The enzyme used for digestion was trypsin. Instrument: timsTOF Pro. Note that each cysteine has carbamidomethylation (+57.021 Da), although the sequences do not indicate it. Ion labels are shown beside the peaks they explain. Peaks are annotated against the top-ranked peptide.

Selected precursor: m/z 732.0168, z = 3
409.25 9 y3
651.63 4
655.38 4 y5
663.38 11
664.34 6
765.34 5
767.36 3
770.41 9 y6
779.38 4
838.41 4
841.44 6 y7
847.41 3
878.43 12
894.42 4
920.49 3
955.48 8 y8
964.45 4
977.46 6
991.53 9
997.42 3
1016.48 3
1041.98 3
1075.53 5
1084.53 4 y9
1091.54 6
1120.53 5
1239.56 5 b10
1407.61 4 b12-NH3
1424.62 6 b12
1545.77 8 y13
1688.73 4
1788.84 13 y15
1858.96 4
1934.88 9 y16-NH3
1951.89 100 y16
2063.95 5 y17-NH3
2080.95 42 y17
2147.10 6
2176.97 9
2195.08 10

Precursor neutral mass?
Computed: 2193.029 Da. Method: (m/z − 1.00728) × 3.

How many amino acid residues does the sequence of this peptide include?
18 amino acid residues.

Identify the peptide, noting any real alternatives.
IEYDQDKAFENADFVYVK
Confidence: 99%

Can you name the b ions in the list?
b10 and b12.